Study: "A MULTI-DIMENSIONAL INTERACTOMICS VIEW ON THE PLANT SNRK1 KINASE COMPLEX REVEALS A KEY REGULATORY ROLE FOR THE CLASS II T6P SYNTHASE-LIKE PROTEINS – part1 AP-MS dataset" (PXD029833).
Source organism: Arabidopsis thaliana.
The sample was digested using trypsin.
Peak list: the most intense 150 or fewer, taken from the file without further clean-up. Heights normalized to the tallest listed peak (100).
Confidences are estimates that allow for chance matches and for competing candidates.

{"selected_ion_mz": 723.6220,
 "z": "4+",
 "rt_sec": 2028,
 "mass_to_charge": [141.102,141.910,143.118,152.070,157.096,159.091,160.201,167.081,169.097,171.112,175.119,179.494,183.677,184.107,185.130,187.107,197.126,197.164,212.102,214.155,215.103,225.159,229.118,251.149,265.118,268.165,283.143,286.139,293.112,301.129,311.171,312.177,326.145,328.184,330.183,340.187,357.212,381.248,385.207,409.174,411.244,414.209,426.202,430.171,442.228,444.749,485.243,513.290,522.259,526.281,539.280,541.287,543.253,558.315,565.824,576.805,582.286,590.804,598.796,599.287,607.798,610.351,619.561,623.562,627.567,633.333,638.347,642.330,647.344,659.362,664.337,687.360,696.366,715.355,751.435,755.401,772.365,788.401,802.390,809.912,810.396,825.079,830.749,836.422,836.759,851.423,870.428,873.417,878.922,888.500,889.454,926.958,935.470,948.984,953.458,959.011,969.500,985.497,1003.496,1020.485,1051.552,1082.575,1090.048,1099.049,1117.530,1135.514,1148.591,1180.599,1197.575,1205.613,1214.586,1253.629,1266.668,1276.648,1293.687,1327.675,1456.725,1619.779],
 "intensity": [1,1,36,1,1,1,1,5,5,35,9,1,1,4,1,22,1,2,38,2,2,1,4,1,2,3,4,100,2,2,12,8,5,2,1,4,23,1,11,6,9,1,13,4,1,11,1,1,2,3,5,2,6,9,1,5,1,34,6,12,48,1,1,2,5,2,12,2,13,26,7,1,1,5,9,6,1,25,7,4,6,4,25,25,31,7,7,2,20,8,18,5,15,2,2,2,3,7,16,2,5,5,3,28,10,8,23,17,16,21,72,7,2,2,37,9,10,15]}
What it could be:
#1 GLDVPNVDLVIHYELPNNTETFVHR: near certain
Error: -0.9 ppm
Share of listed intensity explained: 72%
Backbone bonds with an ion: 21 of 24
Precursor neutral mass: 2890.459 Da
Order not shown by the fragments: G1-L2, L9-V10, V23-H24
Annotation: 175.119 is y1, 411.244 is y3, 558.315 is y4, 659.362 is y5, 330.183 is y5 2+, 788.401 is y6, 889.454 is y7, 1003.496 is y8, 1117.530 is y9, 1214.586 is y10, 607.798 is y10 2+, 1327.675 is y11, 664.337 is y11 2+, 1456.725 is y12, 1619.779 is y13, 878.922 is y14 2+, 935.470 is y15 2+, 1099.049 is y18 2+, 1148.591 is y19 2+, 1205.613 is y20 2+, 836.422 is y21 3+, 171.112 is b2, 286.139 is b3, 385.207 is b4, 810.396 is b8, 541.287 is y4-NH3, 642.330 is y5-NH3, 985.497 is y8-H2O, 1197.575 is y10-NH3, 598.796 is y10-H2O 2+, 599.287 is y10-NH3 2+, 926.958 is y15-NH3 2+, 1090.048 is y18-H2O 2+, 143.118 is a2, 357.212 is a4, 184.107 is internal PN-CO, 187.107 is internal DV-CO, 197.126 is internal VP, 212.102 is internal PN, 215.103 is internal DV, 229.118 is internal LD, 251.149 is internal IH, 265.118 is internal YE-CO, 293.112 is internal YE, 301.129 is internal HY, 311.171 is internal VPN, 326.145 is internal PNN, 328.184 is internal LDV, 340.187 is internal ELP, 430.171 is internal HYE, 442.228 is internal NVDL, 539.280 is internal PNVDL, 543.253 is internal IHYE, 638.347 is internal PNVDLV, 836.759 is y21 3+ isotope